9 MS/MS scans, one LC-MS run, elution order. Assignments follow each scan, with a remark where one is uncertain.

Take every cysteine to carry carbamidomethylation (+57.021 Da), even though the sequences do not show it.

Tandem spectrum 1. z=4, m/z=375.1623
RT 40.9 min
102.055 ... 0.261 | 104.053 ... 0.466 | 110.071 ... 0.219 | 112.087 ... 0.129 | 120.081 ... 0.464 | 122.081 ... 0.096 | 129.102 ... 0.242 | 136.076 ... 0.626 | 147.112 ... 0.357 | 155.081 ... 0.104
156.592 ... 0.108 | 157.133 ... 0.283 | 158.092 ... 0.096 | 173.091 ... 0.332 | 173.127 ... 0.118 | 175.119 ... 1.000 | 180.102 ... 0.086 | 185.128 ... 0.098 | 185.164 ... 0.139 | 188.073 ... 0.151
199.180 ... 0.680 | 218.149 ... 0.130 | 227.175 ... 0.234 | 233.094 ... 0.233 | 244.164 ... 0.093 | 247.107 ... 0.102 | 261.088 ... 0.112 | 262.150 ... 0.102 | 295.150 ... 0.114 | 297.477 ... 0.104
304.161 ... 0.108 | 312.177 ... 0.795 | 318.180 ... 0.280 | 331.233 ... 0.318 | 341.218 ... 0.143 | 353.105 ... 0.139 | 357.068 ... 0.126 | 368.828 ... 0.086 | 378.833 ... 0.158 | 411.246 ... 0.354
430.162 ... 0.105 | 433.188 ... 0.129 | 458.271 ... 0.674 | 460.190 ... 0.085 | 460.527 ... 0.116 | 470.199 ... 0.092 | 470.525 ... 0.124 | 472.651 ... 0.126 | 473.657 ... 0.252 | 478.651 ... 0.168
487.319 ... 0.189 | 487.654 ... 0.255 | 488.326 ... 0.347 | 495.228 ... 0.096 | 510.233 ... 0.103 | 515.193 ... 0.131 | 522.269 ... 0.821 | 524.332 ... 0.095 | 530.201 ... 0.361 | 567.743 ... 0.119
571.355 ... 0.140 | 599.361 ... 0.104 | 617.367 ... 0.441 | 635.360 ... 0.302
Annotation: 175.12 -> y1+ +R; 312.18 -> y2+ +H; 156.59 -> y2++; 411.25 -> y3+ +V; 524.33 -> y4+ +I; 510.23 -> y9++; 567.74 -> y10++ +D; 378.83 -> y10+++; 433.19 -> y11+++ +Y; 158.09 -> y1-NH3+; 295.15 -> y2-NH3+; 173.09 -> a2+; 102.06 -> Imm-E; 110.07 -> Imm-H; 112.09 -> Imm-R-NH3; 136.08 -> Imm-Y
Top hit: AEYDESGPSIVHR with a calcium ion in place of two protons (+37.947 Da) (unlocalised) 90%

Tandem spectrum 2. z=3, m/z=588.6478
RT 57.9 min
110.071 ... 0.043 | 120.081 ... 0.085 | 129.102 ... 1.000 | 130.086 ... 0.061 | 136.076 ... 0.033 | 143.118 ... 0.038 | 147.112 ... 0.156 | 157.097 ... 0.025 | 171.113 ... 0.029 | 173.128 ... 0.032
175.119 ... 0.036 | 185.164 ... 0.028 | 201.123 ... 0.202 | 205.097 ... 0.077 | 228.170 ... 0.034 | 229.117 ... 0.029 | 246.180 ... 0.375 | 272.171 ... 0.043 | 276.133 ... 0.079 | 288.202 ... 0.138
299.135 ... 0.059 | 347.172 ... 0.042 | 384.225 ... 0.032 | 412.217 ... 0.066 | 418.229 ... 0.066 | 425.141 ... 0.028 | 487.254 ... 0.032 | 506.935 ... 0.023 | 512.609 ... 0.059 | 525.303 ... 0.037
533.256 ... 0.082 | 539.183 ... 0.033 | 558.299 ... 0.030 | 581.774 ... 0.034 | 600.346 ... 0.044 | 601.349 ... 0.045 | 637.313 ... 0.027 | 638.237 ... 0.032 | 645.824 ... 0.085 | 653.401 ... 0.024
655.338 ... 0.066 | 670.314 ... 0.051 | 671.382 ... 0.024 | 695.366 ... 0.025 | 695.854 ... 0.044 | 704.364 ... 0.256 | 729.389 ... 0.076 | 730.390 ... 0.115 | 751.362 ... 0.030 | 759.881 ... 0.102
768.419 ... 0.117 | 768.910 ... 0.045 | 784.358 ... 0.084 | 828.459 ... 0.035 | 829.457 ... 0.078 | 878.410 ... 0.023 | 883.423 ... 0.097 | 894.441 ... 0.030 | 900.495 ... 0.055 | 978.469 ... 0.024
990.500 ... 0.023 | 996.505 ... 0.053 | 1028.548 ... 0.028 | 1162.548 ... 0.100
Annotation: 147.11 -> y1+ +K; 246.18 -> y2+ +V; 418.23 -> y4+ +GD; 533.26 -> y5+ +N[+0.9840]; 670.31 -> y6+ +H; 784.36 -> y7+ +N; 883.42 -> y8+ +V; 996.51 -> y9+ +L; 704.36 -> y13++; 512.61 -> y14+++ +K; 229.12 -> b2+ +DI; 655.34 -> b6+; 768.42 -> b7+ +L; 759.88 -> b14++; 129.10 -> y1-H2O+; 130.09 -> y1-NH3+; 228.17 -> y2-H2O+; 695.85 -> y13-NH3++; 751.36 -> b14-NH3++; 201.12 -> a2+; 299.14 -> internal PSN; 412.22 -> internal PSNL; 425.14 -> internal HN[+0.9840]GD; 525.30 -> internal PSNLL; 110.07 -> Imm-H
Top hit: DIKPSNLLVNHN[+0.9840]GDVK 99%
Mods: deamidation on N12
Calculated mass: 1762.9214 Da
Error: +0.1 ppm
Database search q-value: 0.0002
Organism: Marchantia polymorpha

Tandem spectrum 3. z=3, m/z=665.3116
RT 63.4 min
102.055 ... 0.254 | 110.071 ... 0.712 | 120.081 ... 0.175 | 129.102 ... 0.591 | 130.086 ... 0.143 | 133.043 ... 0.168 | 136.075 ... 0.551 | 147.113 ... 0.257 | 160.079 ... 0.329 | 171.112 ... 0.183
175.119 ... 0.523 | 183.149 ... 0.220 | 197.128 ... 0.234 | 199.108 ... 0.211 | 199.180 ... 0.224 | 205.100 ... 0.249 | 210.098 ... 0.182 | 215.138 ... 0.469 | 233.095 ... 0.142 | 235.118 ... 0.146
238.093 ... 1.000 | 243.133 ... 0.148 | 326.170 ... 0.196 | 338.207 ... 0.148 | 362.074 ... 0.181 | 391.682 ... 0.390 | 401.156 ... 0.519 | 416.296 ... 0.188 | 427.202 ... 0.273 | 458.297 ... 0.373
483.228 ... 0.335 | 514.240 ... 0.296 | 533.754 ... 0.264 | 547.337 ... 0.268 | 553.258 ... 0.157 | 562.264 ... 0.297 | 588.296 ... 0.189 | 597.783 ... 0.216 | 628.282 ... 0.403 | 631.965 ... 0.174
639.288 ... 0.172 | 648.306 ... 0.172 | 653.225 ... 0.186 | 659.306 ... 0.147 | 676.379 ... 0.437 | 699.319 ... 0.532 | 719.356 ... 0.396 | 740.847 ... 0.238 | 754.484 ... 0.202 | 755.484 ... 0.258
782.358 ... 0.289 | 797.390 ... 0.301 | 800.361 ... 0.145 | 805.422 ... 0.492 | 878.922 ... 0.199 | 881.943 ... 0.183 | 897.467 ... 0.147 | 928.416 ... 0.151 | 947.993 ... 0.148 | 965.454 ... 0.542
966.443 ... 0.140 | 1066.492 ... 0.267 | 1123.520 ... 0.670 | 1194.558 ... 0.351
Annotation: 175.12 -> y1+ +R; 416.30 -> y3+ +LK; 547.34 -> y4+ +M; 676.38 -> y5+ +E; 805.42 -> y6+ +E; 965.45 -> y7+ +C; 483.23 -> y7++; 1066.49 -> y8+ +T; 533.75 -> y8++; 1123.52 -> y9+ +G; 562.26 -> y9++; 1194.56 -> y10+ +A; 597.78 -> y10++; 648.31 -> y11++ +T; 740.85 -> y13++ +NA; 797.39 -> y14++ +L; 878.92 -> y15++ +Y; 631.97 -> y16+++ +H; 238.09 -> b2+ +[+43.0058]-GH; 401.16 -> b3+ +Y; 514.24 -> b4+ +L; 628.28 -> b5+ +N; 699.32 -> b6+ +A; 800.36 -> b7+ +T; 928.42 -> b9+ +AG; 553.26 -> y9-H2O++; 782.36 -> b7-H2O+; 391.68 -> b7-H2O++; 427.20 -> b8-H2O++; 210.10 -> a2+; 659.31 -> parent-H2O+++; 102.06 -> Imm-E; 110.07 -> Imm-H; 133.04 -> Imm-C(cam); 136.08 -> Imm-Y
Top hit: [+43.0058]-GHYLNATAGTCEEMLKR 90%
Mods: carbamylation on the N-terminus
Calculated mass: 1992.9146 Da
Error: -0.8 ppm
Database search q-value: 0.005
Organism: Marchantia polymorpha

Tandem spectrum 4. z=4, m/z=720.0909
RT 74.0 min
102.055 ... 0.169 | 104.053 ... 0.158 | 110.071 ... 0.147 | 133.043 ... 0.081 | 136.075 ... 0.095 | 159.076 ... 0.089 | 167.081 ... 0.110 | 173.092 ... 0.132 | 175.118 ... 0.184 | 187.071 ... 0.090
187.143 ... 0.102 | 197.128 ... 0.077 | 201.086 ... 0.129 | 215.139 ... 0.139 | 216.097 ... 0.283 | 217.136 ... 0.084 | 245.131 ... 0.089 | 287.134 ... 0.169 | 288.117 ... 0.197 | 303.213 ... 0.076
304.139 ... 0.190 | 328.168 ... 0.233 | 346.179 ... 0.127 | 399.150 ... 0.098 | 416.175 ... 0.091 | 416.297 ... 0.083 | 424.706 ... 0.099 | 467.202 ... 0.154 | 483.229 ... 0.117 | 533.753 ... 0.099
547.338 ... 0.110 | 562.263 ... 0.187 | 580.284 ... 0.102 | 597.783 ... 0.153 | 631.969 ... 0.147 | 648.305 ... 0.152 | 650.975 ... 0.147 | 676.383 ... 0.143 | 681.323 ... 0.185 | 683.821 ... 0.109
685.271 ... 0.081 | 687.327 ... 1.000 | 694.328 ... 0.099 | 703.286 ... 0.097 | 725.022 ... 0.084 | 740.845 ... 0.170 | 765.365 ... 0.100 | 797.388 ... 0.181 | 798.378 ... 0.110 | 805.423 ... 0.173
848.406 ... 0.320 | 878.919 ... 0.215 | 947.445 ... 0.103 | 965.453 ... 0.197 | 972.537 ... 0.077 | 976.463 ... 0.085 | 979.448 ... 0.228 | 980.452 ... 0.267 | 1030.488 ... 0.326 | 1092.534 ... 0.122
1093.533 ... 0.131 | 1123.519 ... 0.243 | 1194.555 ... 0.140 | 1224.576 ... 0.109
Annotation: no ion series assigned
Top hit: none found

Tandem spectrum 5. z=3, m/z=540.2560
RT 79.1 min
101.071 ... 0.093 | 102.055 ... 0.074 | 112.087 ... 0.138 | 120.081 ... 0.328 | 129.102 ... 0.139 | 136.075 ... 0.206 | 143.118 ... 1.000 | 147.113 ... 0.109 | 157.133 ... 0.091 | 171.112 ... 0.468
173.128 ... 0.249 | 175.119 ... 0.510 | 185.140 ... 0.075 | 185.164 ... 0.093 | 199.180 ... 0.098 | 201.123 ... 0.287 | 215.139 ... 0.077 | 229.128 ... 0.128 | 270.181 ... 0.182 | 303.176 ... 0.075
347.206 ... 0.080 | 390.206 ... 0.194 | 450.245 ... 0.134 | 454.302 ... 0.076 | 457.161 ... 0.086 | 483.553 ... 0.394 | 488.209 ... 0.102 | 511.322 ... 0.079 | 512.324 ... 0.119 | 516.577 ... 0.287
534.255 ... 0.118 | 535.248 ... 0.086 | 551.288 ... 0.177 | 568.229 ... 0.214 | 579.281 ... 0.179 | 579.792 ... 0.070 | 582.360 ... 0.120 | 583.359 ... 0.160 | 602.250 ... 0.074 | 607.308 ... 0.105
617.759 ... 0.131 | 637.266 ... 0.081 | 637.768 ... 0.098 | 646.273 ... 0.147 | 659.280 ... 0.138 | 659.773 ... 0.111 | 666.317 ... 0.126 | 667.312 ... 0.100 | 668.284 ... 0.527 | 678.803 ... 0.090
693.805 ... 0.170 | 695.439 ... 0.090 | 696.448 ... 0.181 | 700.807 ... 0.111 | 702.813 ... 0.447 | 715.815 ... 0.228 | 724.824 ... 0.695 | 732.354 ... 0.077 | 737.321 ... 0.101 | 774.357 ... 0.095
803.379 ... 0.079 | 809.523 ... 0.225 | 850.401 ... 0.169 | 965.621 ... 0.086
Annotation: 175.12 -> y1+ +R; 303.18 -> y2+ +Q; 390.21 -> y3+ +S; 568.23 -> y9++; 617.76 -> y10++ +V; 668.28 -> y11++ +T; 724.82 -> y12++ +I; 483.55 -> y12+++; 774.36 -> y13++ +V; 516.58 -> y13+++; 171.11 -> b2+ +AV; 659.28 -> y11-H2O++; 659.77 -> y11-NH3++; 715.82 -> y12-H2O++; 143.12 -> a2+; 534.26 -> parent-H2O+++; 173.13 -> internal TV-CO; 201.12 -> internal TV; 215.14 -> internal IT; 101.07 -> Imm-Q; 112.09 -> Imm-R-NH3; 120.08 -> Imm-F; 136.08 -> Imm-Y
Top hit: AVITVPAYFNDSQR, carrying a calcium ion in place of two protons (+37.947 Da) at an undetermined site 90%

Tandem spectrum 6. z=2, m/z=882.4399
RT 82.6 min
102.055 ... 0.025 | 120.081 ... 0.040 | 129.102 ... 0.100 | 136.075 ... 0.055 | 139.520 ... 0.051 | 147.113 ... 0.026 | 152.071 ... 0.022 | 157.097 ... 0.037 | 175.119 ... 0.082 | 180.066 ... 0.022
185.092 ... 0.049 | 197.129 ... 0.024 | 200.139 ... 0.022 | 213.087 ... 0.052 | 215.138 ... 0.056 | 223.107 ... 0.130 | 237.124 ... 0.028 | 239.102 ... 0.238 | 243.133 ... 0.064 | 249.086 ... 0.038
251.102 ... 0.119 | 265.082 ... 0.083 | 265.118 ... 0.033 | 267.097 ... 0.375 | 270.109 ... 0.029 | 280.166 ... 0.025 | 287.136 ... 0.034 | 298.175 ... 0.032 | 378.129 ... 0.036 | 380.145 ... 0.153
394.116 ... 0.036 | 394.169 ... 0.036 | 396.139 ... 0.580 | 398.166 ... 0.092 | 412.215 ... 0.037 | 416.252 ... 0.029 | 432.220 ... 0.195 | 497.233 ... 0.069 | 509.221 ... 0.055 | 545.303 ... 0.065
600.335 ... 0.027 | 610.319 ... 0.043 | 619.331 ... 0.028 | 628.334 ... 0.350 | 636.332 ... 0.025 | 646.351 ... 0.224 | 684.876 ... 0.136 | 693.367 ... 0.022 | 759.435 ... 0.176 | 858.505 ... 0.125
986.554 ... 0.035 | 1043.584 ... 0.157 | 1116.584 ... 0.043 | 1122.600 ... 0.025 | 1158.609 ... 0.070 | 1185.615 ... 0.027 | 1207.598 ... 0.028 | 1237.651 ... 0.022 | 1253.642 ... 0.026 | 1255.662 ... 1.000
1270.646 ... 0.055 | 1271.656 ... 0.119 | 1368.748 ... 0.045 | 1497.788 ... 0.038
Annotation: no ion series assigned
Top hit: not identified

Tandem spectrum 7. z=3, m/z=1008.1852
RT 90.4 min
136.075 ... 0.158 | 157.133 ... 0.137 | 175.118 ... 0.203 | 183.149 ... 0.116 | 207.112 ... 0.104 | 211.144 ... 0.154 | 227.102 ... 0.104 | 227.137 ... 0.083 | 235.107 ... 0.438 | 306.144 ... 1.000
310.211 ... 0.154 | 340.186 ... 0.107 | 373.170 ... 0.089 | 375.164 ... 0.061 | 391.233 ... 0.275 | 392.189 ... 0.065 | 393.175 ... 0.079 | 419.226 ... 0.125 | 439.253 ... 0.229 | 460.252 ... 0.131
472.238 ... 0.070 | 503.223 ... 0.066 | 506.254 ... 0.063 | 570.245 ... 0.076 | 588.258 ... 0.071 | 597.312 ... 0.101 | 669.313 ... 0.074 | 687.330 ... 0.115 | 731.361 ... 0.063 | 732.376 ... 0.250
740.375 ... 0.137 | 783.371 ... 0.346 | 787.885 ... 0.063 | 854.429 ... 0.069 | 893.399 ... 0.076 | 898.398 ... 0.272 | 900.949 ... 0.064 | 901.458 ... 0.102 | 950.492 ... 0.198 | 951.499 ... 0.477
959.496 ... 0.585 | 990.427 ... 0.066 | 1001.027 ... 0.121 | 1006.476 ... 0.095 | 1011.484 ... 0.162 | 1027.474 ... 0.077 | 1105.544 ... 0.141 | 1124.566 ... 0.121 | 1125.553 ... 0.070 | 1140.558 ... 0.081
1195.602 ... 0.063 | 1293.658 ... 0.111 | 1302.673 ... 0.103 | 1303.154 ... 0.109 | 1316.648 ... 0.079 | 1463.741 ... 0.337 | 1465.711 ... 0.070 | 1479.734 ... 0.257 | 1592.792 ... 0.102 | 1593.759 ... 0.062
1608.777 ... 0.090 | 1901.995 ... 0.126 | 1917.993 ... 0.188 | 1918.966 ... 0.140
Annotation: 175.12 -> y1+ +R; 460.25 -> y4+ +GID; 597.31 -> y5+ +H; 783.37 -> y7+ +GE; 392.19 -> y7++; 898.40 -> y8+ +D; 1011.48 -> y9+ +L; 1124.57 -> y10+ +L; 1479.73 -> y13+ +P[+15.9949]EI; 740.38 -> y13++; 1608.78 -> y14+ +E; 854.43 -> y15++ +V; 1917.99 -> y17+ +PI; 959.50 -> y17++; 1302.67 -> y24++; 235.11 -> b2+ +YA; 306.14 -> b3+ +A; 419.23 -> b4+ +I; 506.25 -> b5+ +S; 893.40 -> b9+; 1006.48 -> b10+ +L; 1105.54 -> b11+ +V; 731.36 -> y13-H2O++; 950.49 -> y17-H2O++; 1293.66 -> y24-H2O++; 207.11 -> a2+; 391.23 -> a4+; 183.15 -> internal PI-CO; 211.14 -> internal PI; 310.21 -> internal LVP; 373.17 -> internal DSGL; 439.25 -> internal PIVE; 136.08 -> Imm-Y
Top hit: YAAISQDSGLVPIVEP[+15.9949]EILLDGEHGIDR 60%; or YAAISQDSGLVP[+15.9949]IVEPEILLDGEHGIDR 5%
Too few site-determining ions to place the modification firmly.

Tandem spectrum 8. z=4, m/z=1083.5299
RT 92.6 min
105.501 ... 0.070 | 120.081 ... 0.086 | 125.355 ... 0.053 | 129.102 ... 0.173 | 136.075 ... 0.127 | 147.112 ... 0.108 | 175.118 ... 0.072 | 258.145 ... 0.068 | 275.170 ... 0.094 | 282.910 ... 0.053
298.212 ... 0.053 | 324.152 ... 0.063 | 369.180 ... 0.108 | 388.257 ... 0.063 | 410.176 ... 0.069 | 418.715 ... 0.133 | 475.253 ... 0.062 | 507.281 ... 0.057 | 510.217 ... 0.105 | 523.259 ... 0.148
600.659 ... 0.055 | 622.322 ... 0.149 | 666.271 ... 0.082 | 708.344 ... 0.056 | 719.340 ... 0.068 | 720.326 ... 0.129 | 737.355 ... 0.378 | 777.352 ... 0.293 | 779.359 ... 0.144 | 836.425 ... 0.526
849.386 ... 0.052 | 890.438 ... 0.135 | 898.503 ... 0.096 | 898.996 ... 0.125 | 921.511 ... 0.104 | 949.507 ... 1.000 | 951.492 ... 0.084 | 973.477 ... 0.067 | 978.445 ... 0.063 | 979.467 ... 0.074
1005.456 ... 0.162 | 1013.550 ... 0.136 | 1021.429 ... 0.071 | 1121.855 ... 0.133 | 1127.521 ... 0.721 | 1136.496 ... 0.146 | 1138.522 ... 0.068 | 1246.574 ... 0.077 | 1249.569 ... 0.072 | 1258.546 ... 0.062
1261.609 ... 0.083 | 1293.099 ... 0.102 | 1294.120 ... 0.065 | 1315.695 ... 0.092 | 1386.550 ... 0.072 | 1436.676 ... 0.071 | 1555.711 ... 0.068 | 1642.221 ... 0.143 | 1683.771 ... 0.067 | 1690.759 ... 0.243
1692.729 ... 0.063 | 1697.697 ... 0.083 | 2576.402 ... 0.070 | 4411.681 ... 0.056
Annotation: 147.11 -> y1+ +K; 275.17 -> y2+ +Q; 388.26 -> y3+ +I; 720.33 -> y6+ +GCD; 777.35 -> y7+ +G; 890.44 -> y8+ +I; 1005.46 -> y9+ +D; 1136.50 -> y10+ +M; 849.39 -> y15++; 1249.57 -> y22++; 1293.10 -> y23++ +S; 1436.68 -> y26++ +SSI; 410.18 -> b4+; 523.26 -> b5+ +L; 622.32 -> b6+ +V; 737.36 -> b7+ +D; 369.18 -> b7++; 836.43 -> b8+ +V; 418.72 -> b8++; 949.51 -> b9+ +L; 475.25 -> b9++; 973.48 -> b19++; 129.10 -> y1-H2O+; 258.15 -> y2-NH3+; 719.34 -> b7-H2O+; 921.51 -> a9+; 324.15 -> internal PPE; 510.22 -> internal PPEAD; 136.08 -> Imm-Y
Top hit: HSNALVDVLPPEADSSISLLTQ[+0.9840]SEKPDVSYMDIGGCDIQK picked at isotope +1 50%; or HSNALVDVLPPEADSSISLLTQSEKPDVSYMDIGGCDIQK picked at isotope +2 35%
The 1 Da shift has two readings: isotope or deamidation.
Organism: Marchantia polymorpha

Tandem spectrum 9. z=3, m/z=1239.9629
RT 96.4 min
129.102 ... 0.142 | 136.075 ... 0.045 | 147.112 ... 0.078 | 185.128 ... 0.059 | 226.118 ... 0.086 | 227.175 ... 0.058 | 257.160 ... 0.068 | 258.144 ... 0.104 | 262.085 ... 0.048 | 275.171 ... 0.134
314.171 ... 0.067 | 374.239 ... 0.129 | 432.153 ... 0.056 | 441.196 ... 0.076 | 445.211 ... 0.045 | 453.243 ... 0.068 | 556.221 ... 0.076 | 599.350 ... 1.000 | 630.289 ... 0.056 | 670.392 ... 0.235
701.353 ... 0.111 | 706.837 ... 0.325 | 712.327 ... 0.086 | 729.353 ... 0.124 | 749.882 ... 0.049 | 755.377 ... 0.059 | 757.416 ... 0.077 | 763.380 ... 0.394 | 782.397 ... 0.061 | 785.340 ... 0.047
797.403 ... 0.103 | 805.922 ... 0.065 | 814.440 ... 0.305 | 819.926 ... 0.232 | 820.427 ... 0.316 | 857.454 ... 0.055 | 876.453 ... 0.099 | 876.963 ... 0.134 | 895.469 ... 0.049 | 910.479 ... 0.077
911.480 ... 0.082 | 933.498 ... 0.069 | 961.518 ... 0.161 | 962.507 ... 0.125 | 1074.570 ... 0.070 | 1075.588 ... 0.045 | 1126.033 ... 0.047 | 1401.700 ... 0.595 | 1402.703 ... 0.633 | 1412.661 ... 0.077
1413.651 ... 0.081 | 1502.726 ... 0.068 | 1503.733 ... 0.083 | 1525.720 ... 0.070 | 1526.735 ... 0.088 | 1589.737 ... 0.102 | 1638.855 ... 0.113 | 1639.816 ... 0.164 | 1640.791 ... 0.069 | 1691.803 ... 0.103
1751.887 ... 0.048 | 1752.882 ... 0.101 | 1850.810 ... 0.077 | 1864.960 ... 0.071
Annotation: 147.11 -> y1+ +K; 275.17 -> y2+ +Q; 374.24 -> y3+ +V; 599.35 -> y5+ +PQ; 670.39 -> y6+ +A; 757.42 -> y7+ +S; 814.44 -> y8+ +G; 961.52 -> y9+ +F; 1401.70 -> y13+; 701.35 -> y13++; 185.13 -> b2+ +AL; 314.17 -> b3+ +E; 445.21 -> b4+ +M; 630.29 -> b6+ +AN; 729.35 -> b7+ +V; 857.45 -> b8+ +K; 1412.66 -> b13+; 706.84 -> b13++; 763.38 -> b14++ +L; 1638.86 -> b15+ +I; 819.93 -> b15++; 129.10 -> y1-H2O+; 257.16 -> y2-H2O+; 258.14 -> y2-NH3+; 712.33 -> b7-NH3+; 226.12 -> internal PQ; 227.18 -> internal LI; 262.09 -> internal CT; 441.20 -> internal PEDV; 453.24 -> internal PQVQ; 556.22 -> internal PEDVD; 820.43 -> b15++ isotope; 1402.70 -> y13+ isotope
Top hit: ALEMANVKPEDVDLILLCTSTPDDLFGSAPQVQK picked at isotope +3 99%
Mods: only the fixed ones
Calculated mass: 3713.8532 Da
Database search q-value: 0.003
Organism: Marchantia polymorpha

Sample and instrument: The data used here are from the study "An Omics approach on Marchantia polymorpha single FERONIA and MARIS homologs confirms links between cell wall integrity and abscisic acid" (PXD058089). Material from Marchantia polymorpha was analysed. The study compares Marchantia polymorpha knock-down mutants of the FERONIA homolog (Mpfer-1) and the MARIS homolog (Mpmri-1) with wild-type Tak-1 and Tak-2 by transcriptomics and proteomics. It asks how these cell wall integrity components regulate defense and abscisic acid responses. Conditions of this sample: run type: fraction series; material: thallus with rhizoids; pooled conditions: Tak-1, Tak-2, Mpfer-1, Mpmri-1; extract: strong cation exchange fractionation; fraction: SCX fraction 7. Digestion protease: trypsin. Fragmentation: HCD; instrument: Q Exactive Plus.